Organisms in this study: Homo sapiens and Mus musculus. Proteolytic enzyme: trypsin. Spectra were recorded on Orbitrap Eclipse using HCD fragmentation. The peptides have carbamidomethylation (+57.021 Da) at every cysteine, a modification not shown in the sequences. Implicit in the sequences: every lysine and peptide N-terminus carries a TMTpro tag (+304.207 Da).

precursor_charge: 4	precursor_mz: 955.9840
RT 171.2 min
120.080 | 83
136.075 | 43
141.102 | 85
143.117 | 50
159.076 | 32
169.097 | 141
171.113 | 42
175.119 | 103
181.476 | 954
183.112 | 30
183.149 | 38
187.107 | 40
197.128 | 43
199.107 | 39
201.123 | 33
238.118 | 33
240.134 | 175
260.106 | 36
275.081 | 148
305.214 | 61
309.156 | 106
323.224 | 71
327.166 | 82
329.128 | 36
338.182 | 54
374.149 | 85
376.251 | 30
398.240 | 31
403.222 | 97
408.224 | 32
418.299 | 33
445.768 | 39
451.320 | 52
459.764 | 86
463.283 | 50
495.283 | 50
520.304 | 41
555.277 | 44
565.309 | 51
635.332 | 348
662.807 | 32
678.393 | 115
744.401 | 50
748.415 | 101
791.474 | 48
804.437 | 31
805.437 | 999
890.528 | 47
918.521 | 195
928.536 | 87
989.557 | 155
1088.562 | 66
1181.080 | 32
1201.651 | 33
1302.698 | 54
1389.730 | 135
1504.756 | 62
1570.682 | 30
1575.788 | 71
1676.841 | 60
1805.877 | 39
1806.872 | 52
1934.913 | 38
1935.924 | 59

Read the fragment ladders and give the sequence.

The precursor ion at m/z 955.9840 carries charge 4+, so its neutral mass is 3819.907 Da.

y series, read from the C-terminus, starting from water plus a proton (19.018):
y1 175.119: +156.101 = R
y2 338.182: +163.063 = Y
y4 565.309: +227.127 = a mass that would fit A + R, or L/I + N, or Q + V
y5 678.393: +113.084 = L/I
y6 791.474: +113.081 = L/I
y7 928.536: +137.062 = H
y8 1088.562: +160.026 = C(+57.02)
y9 1201.651: +113.089 = L/I
y10 1302.698: +101.047 = T
y11 1389.730: +87.032 = S
y12 1504.756: +115.026 = D
y13 1575.788: +71.032 = A
y14 1676.841: +101.053 = T
y15 1805.877: +129.036 = E
y16 1934.913: +129.036 = E
Whole peptide (MH+) minus the last y ion: 1886.00 = an open gap

b-ion series, N-terminus onward, starting at 1.007 (a proton):
b2 463.283: +462.276 = a mass that would fit A + S, or G + T, after taking off the terminal +304.21
b3 520.304: +57.021 = G
b4 635.332: +115.028 = D
b5 748.415: +113.083 = L/I
b6 805.437: +57.022 = G
b7 918.521: +113.084 = L/I
b8 989.557: +71.036 = A

Between the cleavages of b 989.557 and y 1934.913, by the precursor mass: 897.45 = an open gap

The steps fix <462.276>GDLGLA<897.45>EETADSTLCHLL<227.127>YR, where a mass stands for residues that they leave open. Any L could be I.

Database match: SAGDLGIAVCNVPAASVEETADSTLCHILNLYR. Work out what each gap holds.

Gap 462.276 -> (+304.21)-SA (462.276)
Gap 897.45 -> VC(+57.02)NVPAASV (897.438)
Gap 227.127 -> NL (227.127)
Total: 3819.910 Da calculated, 3819.907 Da from the precursor.

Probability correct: 99%
Labelled peaks: 136.075: Y immonium; 141.102: PA-CO internal; 143.117: LG-CO internal; 159.076: AS internal; 169.097: PA internal; 171.113: LG internal; 175.119: y(1); 187.107: SV internal; 197.128: VP internal; 240.134: PAA internal; 260.106: VC internal; 275.081: CN internal; 305.214: tag ion; 327.166: PAAS internal; 338.182: y(2); 374.149: VCN internal; 463.283: b(2); 520.304: b(3); 555.277: PAASVE internal; 565.309: y(4); 635.332: b(4); 678.393: y(5); 748.415: b(5); 791.474: y(6); 805.437: b(6); 890.528: a(7); 918.521: b(7); 928.536: y(7); 989.557: b(8); 1088.562: y(8); 1201.651: y(9); 1302.698: y(10); 1389.730: y(11); 1504.756: y(12); 1575.788: y(13); 1676.841: y(14); 1805.877: y(15); 1806.872: y(15) isotope; 1934.913: y(16); 1935.924: y(16) isotope